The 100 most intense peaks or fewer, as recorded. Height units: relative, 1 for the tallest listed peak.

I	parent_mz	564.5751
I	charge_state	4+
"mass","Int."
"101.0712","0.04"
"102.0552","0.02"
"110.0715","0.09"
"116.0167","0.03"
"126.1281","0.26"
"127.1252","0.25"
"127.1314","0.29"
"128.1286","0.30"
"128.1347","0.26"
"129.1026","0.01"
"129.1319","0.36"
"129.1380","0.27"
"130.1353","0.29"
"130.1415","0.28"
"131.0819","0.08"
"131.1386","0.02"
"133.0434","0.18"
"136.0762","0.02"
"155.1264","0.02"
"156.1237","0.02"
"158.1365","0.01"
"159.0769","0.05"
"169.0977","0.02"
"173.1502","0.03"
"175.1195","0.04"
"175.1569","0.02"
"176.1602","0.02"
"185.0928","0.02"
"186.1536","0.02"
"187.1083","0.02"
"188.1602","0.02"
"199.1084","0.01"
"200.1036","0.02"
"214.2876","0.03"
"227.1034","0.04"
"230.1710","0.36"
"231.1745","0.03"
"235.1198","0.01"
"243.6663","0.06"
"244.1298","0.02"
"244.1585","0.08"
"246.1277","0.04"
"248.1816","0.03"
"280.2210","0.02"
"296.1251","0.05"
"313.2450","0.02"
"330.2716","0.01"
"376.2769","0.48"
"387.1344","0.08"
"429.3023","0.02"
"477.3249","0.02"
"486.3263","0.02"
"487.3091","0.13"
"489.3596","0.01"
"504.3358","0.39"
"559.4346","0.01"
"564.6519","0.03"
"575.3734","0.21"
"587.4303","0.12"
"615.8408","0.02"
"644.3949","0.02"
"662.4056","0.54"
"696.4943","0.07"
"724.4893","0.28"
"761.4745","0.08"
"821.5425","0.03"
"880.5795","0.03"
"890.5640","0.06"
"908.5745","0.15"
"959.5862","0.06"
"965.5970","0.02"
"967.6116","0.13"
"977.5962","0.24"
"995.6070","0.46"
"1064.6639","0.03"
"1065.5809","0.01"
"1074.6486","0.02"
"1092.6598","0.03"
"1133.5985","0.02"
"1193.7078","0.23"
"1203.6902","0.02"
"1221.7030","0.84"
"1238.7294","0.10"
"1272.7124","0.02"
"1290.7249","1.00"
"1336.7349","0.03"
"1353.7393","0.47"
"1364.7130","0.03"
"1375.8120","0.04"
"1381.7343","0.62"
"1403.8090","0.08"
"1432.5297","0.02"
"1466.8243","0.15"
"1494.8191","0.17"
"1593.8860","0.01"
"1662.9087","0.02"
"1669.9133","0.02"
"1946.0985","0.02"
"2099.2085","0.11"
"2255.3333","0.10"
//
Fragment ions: 376.2769 -> y1, 504.3358 -> y2, 575.3734 -> y3, 662.4056 -> y4, 761.4745 -> y5, 587.4303 -> b1, 724.4893 -> b2, 821.5425 -> b3, 908.5745 -> b4, 995.6070 -> b5, 1092.6598 -> b6, 1221.7030 -> b7, 1381.7343 -> b8, 1494.8191 -> b9, 1593.8860 -> b10, 486.3263 -> y2-H2O, 487.3091 -> y2-NH3, 244.1585 -> y2-NH3 2+, 644.3949 -> y4-H2O, 890.5640 -> b4-H2O, 977.5962 -> b5-H2O, 1074.6486 -> b6-H2O, 1203.6902 -> b7-H2O, 1364.7130 -> b8-NH3, 1662.9087 -> b11-H2O, 559.4346 -> a1, 696.4943 -> a2, 880.5795 -> a4, 967.6116 -> a5, 1064.6639 -> a6, 1193.7078 -> a7, 1353.7393 -> a8, 1466.8243 -> a9, 131.0819 -> internal SA-CO, 159.0769 -> internal SA, 169.0977 -> internal VS-H2O, 185.0928 -> internal PS, 187.1083 -> internal VS, 199.1084 -> internal PE-CO, 200.1036 -> internal AQ, 227.1034 -> internal PE, 235.1198 -> internal HP, 387.1344 -> internal PEC(cam), 101.0712 -> imm. Q, 102.0552 -> imm. E, 110.0715 -> imm. H, 133.0434 -> imm. C(cam), 230.1710 -> tag ion, 126.1281 -> reporter, 127.1252 -> reporter, 127.1314 -> reporter, 128.1286 -> reporter, 128.1347 -> reporter, 129.1319 -> reporter, 129.1380 -> reporter, 130.1353 -> reporter, 130.1415 -> reporter, 131.1386 -> reporter, 231.1745 -> tag ion isotope
Rank 1: (tmt)-K(tmt)HPSSPEC(cam)LVSAQK(tmt)
Reliability: very high, 99%
Modifications: a TMT 6/10/11-plex tag on the N-terminus, a TMT 6/10/11-plex tag on K1, carbamidomethylation on C8 and a TMT 6/10/11-plex tag on K14 | Formula: C90[13C]12H170N23[15N]3O28S | Matched intensity: 81% | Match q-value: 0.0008 | From protein: Nuclear mitotic apparatus protein 1 (NUMA1, Q14980) | Taxon: Homo sapiens | Measured neutral mass: 2254.271 Da

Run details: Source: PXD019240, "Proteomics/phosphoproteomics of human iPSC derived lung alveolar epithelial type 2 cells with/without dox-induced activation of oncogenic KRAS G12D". The sample under study is from Homo sapiens. The sample: strain: iPSC line with NKX2-1 GFP and SFTPC tdTomato reporters; material: iPSC-derived alveolar epithelial type 2 cells; genotype: doxycycline-inducible KRAS G12D in AAVS1; extract: whole proteome; tmt mix: doxycycline vs vehicle. Enzyme used for proteolysis: trypsin. The peptides were measured on Q Exactive HF-X. Peaks come from MaxQuant's processed lists, in which most multiply charged fragments are given as 1+.